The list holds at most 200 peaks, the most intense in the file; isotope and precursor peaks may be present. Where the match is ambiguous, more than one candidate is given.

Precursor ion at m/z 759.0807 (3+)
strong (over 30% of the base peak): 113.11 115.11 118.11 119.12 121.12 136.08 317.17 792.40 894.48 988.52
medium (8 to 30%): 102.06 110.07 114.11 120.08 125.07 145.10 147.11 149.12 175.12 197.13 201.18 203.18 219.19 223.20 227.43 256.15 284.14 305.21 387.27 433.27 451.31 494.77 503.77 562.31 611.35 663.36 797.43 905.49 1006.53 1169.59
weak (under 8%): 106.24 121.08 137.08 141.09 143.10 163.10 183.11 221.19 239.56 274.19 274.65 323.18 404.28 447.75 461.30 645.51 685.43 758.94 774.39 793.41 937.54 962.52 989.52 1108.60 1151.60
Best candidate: [iTRAQ8plex]-QETEITYLVPWC[Carbamidomethyl]K[iTRAQ8plex]
Probability: 99%
Modified residues: an iTRAQ 8-plex tag on the N-terminus, carbamidomethylation on C12 and an iTRAQ 8-plex tag on K13
Elemental formula: C90[13C]14H163N23[15N]2O29S
Monoisotopic mass: 2274.2180 Da
Bonds covered: 11 of 12
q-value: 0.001
Order taken from the database: L8-V9
Fragment annotation:
102.06 → E immonium
113.11 → tag reporter
114.11 → tag reporter
115.11 → tag reporter
118.11 → tag reporter
119.12 → tag reporter
121.12 → tag reporter
136.08 → Y immonium
137.08 → Y immonium 13C
197.13 → int(VP)
305.21 → tag ion
433.27 → b1
447.75 → y4 2+
451.31 → y1
562.31 → b2
611.35 → y2
663.36 → b3
774.39 → b4-H2O
792.40 → b4
793.41 → b4 13C
797.43 → y3
894.48 → y4
905.49 → b5
988.52 → b6-H2O
989.52 → b6-H2O 13C
1006.53 → b6
1151.60 → b7-H2O
1169.59 → b7

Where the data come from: Organism: Capra hircus. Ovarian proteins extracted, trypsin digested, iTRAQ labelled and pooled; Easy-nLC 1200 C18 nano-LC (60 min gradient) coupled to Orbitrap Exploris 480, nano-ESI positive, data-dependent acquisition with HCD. Sample details: strain: Anhui white goat; material: ovary; itraq mix: prepubertal and pubertal ovaries. Proteins were proteolysed with trypsin.